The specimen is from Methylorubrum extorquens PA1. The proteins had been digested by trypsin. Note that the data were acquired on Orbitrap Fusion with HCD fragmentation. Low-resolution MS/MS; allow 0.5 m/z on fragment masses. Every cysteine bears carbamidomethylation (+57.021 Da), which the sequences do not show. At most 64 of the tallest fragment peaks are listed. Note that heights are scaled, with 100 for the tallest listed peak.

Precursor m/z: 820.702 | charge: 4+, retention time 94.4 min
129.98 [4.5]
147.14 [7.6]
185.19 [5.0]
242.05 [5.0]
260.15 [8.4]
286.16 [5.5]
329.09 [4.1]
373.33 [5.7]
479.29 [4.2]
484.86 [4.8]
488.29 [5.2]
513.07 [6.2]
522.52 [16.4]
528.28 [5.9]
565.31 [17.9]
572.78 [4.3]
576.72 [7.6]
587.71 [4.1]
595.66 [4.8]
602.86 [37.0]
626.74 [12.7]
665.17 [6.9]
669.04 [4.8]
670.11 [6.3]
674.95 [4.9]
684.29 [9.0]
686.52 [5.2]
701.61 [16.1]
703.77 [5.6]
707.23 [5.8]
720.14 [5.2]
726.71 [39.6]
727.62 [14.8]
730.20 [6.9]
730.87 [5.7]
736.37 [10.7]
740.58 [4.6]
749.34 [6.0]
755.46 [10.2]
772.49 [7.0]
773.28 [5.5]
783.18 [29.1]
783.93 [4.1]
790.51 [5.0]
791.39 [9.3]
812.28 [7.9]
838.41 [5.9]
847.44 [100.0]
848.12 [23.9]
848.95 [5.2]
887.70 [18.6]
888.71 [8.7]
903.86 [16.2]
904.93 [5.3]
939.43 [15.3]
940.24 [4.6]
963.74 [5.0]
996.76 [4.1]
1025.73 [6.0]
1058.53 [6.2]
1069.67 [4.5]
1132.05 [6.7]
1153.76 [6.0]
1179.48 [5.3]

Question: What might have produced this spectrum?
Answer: IASESKRPGLILADIQLADGSSGLDAVNDLLK 99%

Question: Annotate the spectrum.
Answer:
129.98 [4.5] [?]
147.14 [7.6] [y1]
185.19 [5.0] [b2]
242.05 [5.0] [?]
260.15 [8.4] [y2]
286.16 [5.5] [?]
329.09 [4.1] [?]
373.33 [5.7] [y3]
479.29 [4.2] [?]
484.86 [4.8] [?]
488.29 [5.2] [?]
513.07 [6.2] [?]
522.52 [16.4] [?]
528.28 [5.9] [?]
565.31 [17.9] [b16+++]
572.78 [4.3] [?]
576.72 [7.6] [?]
587.71 [4.1] [?]
595.66 [4.8] [?]
602.86 [37.0] [b17+++]
626.74 [12.7] [b18+++]
665.17 [6.9] [?]
669.04 [4.8] [b13++]
670.11 [6.3] [?]
674.95 [4.9] [?]
684.29 [9.0] [?]
686.52 [5.2] [?]
701.61 [16.1] [y6]
703.77 [5.6] [?]
707.23 [5.8] [?]
720.14 [5.2] [?]
726.71 [39.6] [b14++]
727.62 [14.8] [?]
730.20 [6.9] [?]
730.87 [5.7] [?]
736.37 [10.7] [?]
740.58 [4.6] [?]
749.34 [6.0] [?]
755.46 [10.2] [b7-NH3 or y7-NH3]
772.49 [7.0] [?]
773.28 [5.5] [?]
783.18 [29.1] [b15++]
783.93 [4.1] [?]
790.51 [5.0] [?]
791.39 [9.3] [?]
812.28 [7.9] [?]
838.41 [5.9] [?]
847.44 [100.0] [b16++]
848.12 [23.9] [?]
848.95 [5.2] [?]
887.70 [18.6] [y8]
888.71 [8.7] [y8 isotope]
903.86 [16.2] [b17++]
904.93 [5.3] [?]
939.43 [15.3] [b18++]
940.24 [4.6] [?]
963.74 [5.0] [?]
996.76 [4.1] [b19++]
1025.73 [6.0] [?]
1058.53 [6.2] [?]
1069.67 [4.5] [?]
1132.05 [6.7] [?]
1153.76 [6.0] [?]
1179.48 [5.3] [?]

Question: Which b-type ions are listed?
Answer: b2, b13, b14, b15, b16, b17, b18 and b19.

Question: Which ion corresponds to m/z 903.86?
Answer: At m/z 903.86: b17++, corresponding to the first 17 residues (IASESKRPGLILADIQL), charge 2+.